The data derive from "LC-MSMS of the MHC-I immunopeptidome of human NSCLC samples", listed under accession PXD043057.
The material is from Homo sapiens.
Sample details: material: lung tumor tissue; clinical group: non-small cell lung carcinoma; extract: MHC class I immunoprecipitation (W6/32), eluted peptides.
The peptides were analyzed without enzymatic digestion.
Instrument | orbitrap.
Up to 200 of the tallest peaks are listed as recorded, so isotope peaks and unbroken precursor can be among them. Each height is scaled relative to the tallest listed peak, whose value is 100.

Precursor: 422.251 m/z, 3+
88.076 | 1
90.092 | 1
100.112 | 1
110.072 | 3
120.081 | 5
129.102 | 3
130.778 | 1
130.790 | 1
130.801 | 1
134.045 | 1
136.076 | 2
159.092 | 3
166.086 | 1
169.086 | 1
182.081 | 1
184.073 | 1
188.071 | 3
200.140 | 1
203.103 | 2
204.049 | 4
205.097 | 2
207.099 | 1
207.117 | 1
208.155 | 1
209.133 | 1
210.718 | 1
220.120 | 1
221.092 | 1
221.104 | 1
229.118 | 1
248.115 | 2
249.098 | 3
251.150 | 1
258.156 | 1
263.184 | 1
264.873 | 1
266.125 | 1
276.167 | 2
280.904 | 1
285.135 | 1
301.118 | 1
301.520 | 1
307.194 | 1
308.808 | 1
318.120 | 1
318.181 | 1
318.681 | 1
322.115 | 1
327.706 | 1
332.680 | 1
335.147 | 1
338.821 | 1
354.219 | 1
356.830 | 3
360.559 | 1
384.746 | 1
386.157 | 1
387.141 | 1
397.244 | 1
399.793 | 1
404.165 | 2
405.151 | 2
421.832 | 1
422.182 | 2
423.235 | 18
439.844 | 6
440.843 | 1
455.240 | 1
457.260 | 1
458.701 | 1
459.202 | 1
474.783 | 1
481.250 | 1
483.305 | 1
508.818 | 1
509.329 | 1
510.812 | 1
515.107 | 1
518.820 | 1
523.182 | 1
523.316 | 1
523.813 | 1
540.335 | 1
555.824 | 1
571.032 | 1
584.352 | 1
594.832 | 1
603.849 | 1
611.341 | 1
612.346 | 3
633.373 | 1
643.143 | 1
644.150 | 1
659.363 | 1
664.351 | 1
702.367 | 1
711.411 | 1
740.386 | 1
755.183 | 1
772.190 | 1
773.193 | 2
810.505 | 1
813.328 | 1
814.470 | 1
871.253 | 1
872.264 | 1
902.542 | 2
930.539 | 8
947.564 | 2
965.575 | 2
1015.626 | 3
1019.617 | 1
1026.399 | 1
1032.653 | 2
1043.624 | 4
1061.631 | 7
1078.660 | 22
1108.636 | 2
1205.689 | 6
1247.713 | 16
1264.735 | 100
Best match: RVLRERHLW
Chance of being right: 90%
Modifications: none; Elemental formula: C57H93N21O12; Explained intensity: 44%; Protein match: StAR-related lipid transfer protein 13 (STARD13, Q9Y3M8); Species: Homo sapiens; Measured neutral mass: 1263.731 Da
Peaks accounted for: precursor at 1264.74, b7-NH3 at 930.54, b2-NH3²⁺ at 120.08, b8-NH3 at 1043.62, imm W at 159.09, imm H at 110.07, b7 at 947.56, y1 at 205.10, y8 at 1108.64, b6 at 810.51, b6-NH3²⁺ at 397.24, y2 at 318.18, b5²⁺ at 327.71, y4 at 611.34, b4²⁺ at 263.18, y5 at 740.39, y3 at 455.24